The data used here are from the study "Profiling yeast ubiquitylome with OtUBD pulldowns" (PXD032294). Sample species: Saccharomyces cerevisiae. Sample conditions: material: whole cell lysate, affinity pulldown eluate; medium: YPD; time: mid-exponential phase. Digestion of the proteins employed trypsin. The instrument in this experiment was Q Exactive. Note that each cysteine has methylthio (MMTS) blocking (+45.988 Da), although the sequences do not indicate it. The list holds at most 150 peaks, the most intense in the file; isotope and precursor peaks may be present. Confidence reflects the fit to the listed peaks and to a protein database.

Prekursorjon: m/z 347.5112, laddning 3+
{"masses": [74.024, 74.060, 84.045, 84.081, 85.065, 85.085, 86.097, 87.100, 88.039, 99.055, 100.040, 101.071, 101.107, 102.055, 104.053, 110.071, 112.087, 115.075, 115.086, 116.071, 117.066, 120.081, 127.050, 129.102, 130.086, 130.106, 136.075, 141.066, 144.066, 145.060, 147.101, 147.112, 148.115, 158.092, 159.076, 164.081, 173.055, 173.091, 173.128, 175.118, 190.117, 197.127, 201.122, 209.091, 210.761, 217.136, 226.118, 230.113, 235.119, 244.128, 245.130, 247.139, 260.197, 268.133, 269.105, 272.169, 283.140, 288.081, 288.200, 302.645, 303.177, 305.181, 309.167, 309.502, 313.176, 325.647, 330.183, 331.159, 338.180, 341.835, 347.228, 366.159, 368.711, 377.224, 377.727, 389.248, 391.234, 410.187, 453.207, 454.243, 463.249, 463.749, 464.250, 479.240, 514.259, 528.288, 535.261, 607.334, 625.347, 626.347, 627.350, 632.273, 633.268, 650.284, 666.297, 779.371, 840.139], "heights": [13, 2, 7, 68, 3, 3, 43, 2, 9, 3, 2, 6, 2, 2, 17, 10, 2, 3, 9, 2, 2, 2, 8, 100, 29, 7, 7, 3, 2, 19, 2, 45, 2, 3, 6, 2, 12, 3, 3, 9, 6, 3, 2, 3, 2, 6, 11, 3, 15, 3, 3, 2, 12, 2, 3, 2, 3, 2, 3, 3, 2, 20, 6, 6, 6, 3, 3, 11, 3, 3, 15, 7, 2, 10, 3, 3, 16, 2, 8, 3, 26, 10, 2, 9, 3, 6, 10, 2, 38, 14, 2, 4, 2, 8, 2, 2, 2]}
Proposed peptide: N[+0.9840]GDKPHMLK 0.99
Modifications: deamidation on N1; Error: -0.3 ppm; Matched intensity: 72%; From protein: Large ribosomal subunit protein eL6A (RPL6A, Q02326); Residues: 167-175; Protein's organism: Saccharomyces cerevisiae
Ion assignments: 147.11 y1+, 74.06 y1++, 260.20 y2+, 391.23 y3+, 528.29 y4+, 625.35 y5+, 313.18 y5++, 377.22 y6++, 463.25 y8++, 309.17 y8+++, 173.06 b2+, 288.08 b3+, 650.28 b6+, 325.65 b6++, 129.10 y1-H2O+, 130.09 y1-NH3+, 368.71 y6-NH3++, 454.24 y8-H2O++, 632.27 b6-H2O+, 633.27 b6-NH3+, 88.04 a1+, 145.06 a2+, 341.84 precursor-NH3+++, 217.14 ML-CO internal, 235.12 PH internal, 244.13 DK internal, 245.13 ML internal, 269.11 HM internal, 366.16 PHM internal, 479.24 PHML internal, 84.08 imm K-NH3, 86.10 imm L/I, 101.11 imm K, 104.05 imm M, 110.07 imm H, 85.09 imm K-NH3 M+1, 87.10 imm L/I M+1, 130.11 y1-H2O+ M+1, 148.12 y1+ M+1, 309.50 y8+++ M+1, 377.73 y6++ M+1, 463.75 y8++ M+1, 464.25 y8++ M+2, 626.35 y5+ M+1, 627.35 y5+ M+2